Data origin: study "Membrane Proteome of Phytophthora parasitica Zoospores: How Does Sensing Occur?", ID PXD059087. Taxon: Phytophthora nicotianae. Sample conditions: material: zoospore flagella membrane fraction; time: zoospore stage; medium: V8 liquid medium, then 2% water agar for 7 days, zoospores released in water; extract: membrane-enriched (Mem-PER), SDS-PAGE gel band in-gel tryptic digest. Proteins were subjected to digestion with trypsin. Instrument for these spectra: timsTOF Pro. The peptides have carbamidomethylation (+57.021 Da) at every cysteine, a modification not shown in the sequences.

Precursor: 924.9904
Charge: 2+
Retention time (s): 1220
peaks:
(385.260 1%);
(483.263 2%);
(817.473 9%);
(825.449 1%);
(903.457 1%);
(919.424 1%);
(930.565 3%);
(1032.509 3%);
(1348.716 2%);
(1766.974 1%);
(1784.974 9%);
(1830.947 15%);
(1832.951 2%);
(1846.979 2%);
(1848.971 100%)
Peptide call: QASTIAM(ox)AELPPTHPIR, probability 0.90
Modifications: oxidation on M7 | Elemental formula: C80H133N23O25S | Monoisotopic mass: 1847.9564 Da | Bonds covered: 5 of 16 | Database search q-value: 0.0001 | From protein: 14-3-3 protein (AM587_10008175, W2MRI8) | Taxon: Phytophthora nicotianae | Measured neutral mass: 1847.966 Da
Ions assigned:
  385.260 y3
  483.263 b5-H2O
  817.473 y7
  825.449 y15^2
  919.424 b9
  930.565 y8
  1032.509 b10
  1348.716 y12
  1848.971 precursor